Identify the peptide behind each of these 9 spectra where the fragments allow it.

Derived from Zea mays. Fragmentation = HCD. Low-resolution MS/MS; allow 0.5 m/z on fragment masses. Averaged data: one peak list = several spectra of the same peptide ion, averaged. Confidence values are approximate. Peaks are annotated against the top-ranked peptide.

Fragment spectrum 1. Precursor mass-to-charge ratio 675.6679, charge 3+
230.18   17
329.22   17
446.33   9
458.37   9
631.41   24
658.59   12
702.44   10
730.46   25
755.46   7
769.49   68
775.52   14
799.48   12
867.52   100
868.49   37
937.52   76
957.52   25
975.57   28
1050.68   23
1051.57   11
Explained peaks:
ion	m/z
y6	769.49
y8 +AP	937.52
y9 +I	1050.68
b4	446.33
b6 +GQ	631.41
b7 +V	730.46
b10 +SSA	975.57
b8-H2O	799.48
b10-H2O	957.52
a7	702.44
y9 M+1	1051.57
First choice: AITC(cam)GQVSSAIAPC(cam)LSYAR
Confidence: 90%
Modifications: carbamidomethylation on C4 and carbamidomethylation on C14
Order not shown by the fragments: A1-C4, G5-Q6, S8-A10, A12-P13, C14-R19

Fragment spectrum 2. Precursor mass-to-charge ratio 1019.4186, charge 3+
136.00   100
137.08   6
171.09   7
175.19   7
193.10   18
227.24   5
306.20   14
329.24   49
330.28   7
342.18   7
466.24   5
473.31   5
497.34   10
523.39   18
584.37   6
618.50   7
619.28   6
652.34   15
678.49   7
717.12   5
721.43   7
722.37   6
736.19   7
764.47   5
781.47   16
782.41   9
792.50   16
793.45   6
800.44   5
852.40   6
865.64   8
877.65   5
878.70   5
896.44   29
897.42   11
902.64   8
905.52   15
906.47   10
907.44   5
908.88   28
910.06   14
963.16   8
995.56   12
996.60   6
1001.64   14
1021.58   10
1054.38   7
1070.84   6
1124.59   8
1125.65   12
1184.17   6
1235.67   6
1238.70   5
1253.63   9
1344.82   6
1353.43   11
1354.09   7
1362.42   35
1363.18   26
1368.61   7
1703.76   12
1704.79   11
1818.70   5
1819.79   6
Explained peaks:
ion	m/z
y1 +R	175.19
y3 +PG	329.24
y4 +H	466.24
y5 +G	523.39
y6 +E	652.34
y7 +E	781.47
y8 +D	896.44
y9 +V	995.56
y10 +E	1124.59
y11 +E	1253.63
y12 +D	1368.61
y15 +GYD	1703.76
y15^2	852.40
y16 +N(deam)	1818.70
y24^2	1362.42
b2 +(ac)-AG	171.09
b9	1054.38
b11 +AL	1238.70
b16^2	902.64
y7-NH3	764.47
y11-H2O	1235.67
a3	306.20
b10 or y20-H2O^2	1125.65
imm(Y)	136.00
y7 M+1	782.41
y8 M+1	897.42
y9 M+1	996.60
y15 M+1	1704.79
y16 M+1	1819.79
First choice: (ac)-AGYPEDNQHALN(deam)GYDDEEVDEEGHPGR
Confidence: 99%
Modifications: acetylation on the N-terminus and deamidation on N12
Order not shown by the fragments: A1-G2, P4-H9, A10-L11, G13-D15, P25-G26

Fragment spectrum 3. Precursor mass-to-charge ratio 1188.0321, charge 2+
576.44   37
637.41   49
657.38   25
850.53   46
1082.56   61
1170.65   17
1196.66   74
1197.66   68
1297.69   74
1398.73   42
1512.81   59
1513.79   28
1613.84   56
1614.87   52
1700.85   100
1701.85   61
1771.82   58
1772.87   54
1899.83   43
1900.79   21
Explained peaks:
ion	m/z
y4	637.41
y7 +GGV	850.53
y11	1196.66
y12 +T	1297.69
y13 +T	1398.73
y14 +N	1512.81
y15 +T	1613.84
y16 +S	1700.85
y17 +A	1771.82
y19 +GA	1899.83
b8-H2O	657.38
y11 M+1	1197.66
y14 M+1	1513.79
y15 M+1	1614.87
y16 M+1	1701.85
y17 M+1	1772.87
y19 M+1	1900.79
First choice: AVM(ox)GTGAASTNTTDSSGGGVEFWR
Confidence: 90%
Modifications: oxidation on M3
Order not shown by the fragments: A1-T5, G6-A7, D14-G17, G18-V20, E21-R24

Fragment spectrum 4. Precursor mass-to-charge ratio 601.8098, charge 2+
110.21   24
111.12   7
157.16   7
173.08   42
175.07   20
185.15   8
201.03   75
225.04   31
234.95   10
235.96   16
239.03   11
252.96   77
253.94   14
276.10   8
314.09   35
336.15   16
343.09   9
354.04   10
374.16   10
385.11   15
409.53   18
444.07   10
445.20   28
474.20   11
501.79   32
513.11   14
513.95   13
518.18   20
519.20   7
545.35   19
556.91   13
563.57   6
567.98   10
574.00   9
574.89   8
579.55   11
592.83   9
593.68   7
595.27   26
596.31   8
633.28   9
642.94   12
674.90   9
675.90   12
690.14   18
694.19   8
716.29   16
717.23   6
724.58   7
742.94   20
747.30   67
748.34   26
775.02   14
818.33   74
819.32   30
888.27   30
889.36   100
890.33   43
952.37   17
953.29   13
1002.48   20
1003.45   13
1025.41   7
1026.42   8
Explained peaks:
ion	m/z
y1 +R	175.07
y4 +NGK	474.20
y6 +SE	690.14
y7 +G	747.30
y7^2	374.16
y8 +A	818.33
y9 +A	889.36
y9^2	445.20
y10 +I	1002.48
y10^2	501.79
b2 +AE	201.03
b3 +I	314.09
b4 +A	385.11
b6 +AG	513.11
y1-H2O	157.16
a2	173.08
precursor-H2O^2	592.83
y7 M+1	748.34
y8 M+1	819.32
y9 M+1	890.33
y10 M+1	1003.45
First choice: AEIAAGSENGKR
Confidence: 99%
Modifications: none
Order not shown by the fragments: A1-E2, S7-E8, N9-K11

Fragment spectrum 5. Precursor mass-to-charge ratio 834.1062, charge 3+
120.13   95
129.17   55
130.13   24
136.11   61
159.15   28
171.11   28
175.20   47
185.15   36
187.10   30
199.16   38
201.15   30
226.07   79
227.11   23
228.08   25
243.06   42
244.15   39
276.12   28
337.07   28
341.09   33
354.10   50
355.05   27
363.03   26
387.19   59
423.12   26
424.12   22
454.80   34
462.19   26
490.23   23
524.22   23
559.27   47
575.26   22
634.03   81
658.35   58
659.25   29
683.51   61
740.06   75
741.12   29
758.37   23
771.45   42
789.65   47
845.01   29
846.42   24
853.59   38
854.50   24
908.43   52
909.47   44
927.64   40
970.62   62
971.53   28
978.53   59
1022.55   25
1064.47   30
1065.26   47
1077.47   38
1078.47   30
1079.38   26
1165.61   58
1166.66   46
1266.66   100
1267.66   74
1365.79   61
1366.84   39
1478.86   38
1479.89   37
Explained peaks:
ion	m/z
y1 +R	175.20
y3 +VL	387.19
y5 +GD	559.27
y6 +V	658.35
y7 +L	771.45
y8 +H	908.43
y8^2	454.80
y11 +GSL	1165.61
y12 +T	1266.66
y12^2	634.03
y12^3	423.12
y13 +V	1365.79
y13^2	683.51
y14 +L	1478.86
y14^2	740.06
y15^2 +V	789.65
y17^2 +FQ(deam)	927.64
y20^2 +STS	1065.26
b8^2	462.19
y16-H2O^2	845.01
b2-H2O	226.07
b3-H2O	354.10
imm(F)	120.13
y6 M+1	659.25
y11 M+1	1166.66
y12 M+1	1267.66
y13 M+1	1366.84
y14 M+1	1479.89
First choice: ENQSTSFQ(deam)VLVTGSLHLVGDVLR
Confidence: 60%
Competing matches: ENQ(deam)STSFQVLVTGSLHLVGDVLR, 35%
Same sequence; the site is what is uncertain.

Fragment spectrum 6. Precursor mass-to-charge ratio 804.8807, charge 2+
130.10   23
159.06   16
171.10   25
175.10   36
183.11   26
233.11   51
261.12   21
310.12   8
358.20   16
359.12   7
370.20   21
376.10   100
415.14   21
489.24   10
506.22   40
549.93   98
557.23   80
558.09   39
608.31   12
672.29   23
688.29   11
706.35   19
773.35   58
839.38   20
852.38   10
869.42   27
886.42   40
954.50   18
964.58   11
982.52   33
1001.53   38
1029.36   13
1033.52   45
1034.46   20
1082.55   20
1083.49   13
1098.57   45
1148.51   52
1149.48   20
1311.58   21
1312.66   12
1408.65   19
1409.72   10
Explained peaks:
ion	m/z
y1 +R	175.10
y5	557.23
y6 +D	672.29
y7 +T	773.35
y8 +L	886.42
y9 +F	1033.52
y10 +D	1148.51
y11 +Y	1311.58
y12 +P	1408.65
y3-NH3	370.20
y8-NH3	869.42
b2-H2O	183.11
y5 M+1	558.09
y10 M+1	1149.48
y11 M+1	1312.66
y12 M+1	1409.72
First choice: EAPYDFLTDGLPDR
Confidence: 99%
Modifications: none
Order not shown by the fragments: E1-A2, G10-D13

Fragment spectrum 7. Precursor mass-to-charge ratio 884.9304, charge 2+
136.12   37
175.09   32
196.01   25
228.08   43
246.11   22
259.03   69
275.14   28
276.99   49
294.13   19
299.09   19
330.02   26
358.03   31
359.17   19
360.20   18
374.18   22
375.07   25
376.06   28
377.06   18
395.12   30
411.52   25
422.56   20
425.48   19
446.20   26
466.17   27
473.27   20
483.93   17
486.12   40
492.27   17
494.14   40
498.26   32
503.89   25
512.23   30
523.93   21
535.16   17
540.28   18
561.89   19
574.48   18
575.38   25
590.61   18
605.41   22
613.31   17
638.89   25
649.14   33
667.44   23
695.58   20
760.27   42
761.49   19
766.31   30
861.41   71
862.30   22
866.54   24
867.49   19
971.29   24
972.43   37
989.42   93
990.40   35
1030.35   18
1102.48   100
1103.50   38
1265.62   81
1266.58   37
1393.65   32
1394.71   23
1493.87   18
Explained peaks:
ion	m/z
y1 +R	175.09
y2 +A	246.11
y3 +I	359.17
y4 +S	446.20
y5 +E	575.38
y7 +GQ	760.27
y8 +T	861.41
y9 +Q	989.42
y10 +L	1102.48
y11 +Y	1265.62
y12 +Q	1393.65
b2 +EM(ox)	276.99
b3 +V	376.06
y2-H2O	228.08
y9-NH3	972.43
b2-H2O	259.03
b3-H2O	358.03
b4-H2O	486.12
b5-H2O	649.14
imm(Y)	136.12
y8 M+1	862.30
y9 M+1	990.40
y10 M+1	1103.50
y11 M+1	1266.58
y12 M+1	1394.71
First choice: EM(ox)VQYLQTGQESIAR
Confidence: 99%
Modifications: oxidation on M2
Order not shown by the fragments: E1-M2, G9-Q10

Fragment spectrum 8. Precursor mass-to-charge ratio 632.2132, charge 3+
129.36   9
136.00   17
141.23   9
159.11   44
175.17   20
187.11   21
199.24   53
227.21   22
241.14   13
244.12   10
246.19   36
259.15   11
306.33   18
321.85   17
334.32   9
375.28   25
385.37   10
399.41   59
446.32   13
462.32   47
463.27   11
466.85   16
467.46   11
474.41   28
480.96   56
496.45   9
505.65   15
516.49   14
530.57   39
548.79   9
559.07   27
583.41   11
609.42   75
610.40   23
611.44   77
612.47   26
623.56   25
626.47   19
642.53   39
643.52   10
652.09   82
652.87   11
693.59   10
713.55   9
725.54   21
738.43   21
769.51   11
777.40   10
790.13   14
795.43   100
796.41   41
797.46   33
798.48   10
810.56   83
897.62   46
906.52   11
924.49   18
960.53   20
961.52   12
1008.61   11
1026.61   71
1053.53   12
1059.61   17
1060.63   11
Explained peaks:
ion	m/z
y1 +R	175.17
precursor-H2O^3	626.47
First choice: C(cam)SC(cam)LSC(cam)C(cam)PSC(cam)C(cam)C(cam)QR
Confidence: 60%
Competing matches: other, 40%

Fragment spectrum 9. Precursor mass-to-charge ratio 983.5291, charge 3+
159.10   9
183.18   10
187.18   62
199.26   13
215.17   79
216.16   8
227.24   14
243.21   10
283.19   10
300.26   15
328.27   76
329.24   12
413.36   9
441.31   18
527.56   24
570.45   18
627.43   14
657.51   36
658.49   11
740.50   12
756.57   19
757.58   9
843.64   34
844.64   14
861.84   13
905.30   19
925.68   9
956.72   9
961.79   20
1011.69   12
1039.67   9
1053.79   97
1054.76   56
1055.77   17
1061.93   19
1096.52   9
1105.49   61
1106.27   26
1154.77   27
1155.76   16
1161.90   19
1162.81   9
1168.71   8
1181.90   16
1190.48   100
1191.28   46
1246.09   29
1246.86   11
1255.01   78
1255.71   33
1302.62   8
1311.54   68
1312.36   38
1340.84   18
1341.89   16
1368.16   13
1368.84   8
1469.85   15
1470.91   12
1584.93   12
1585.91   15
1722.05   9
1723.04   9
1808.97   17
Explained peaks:
ion	m/z
y5	570.45
y6 +S	657.51
y7 +V	756.57
y8 +S	843.64
y9 +L	956.72
y10^2 +P	527.56
y11 +T	1154.77
y12 +W	1340.84
y13 +E	1469.85
y14 +D	1584.93
y15 +H	1722.05
y15^2	861.84
y16 +S	1808.97
y16^2	905.30
y17^2 +I	961.79
y19^2 +TV	1061.93
y20^2 +S	1105.49
y21^2 +L	1161.90
y23^2 +EG	1255.01
y24^2 +L	1311.54
y25^2 +I	1368.16
b2 +DV	215.17
b3 +I	328.27
b4 +L	441.31
b6 +EG	627.43
y2-NH3	227.24
a2	187.18
a3	300.26
a4	413.36
b7 or b14^2	740.50
y10 or b19^2	1053.79
y22^2 or b22^2	1190.48
imm(W)	159.10
y6 M+1	658.49
y7 M+1	757.58
y8 M+1	844.64
y11 M+1	1155.76
y12 M+1	1341.89
y13 M+1	1470.91
y14 M+1	1585.91
y15 M+1	1723.04
First choice: DVILEGLSTVISHDEWTPLSVSGLRPK
Confidence: 99%
Modifications: none
Order not shown by the fragments: D1-V2, E5-G6, T9-V10, G23-K27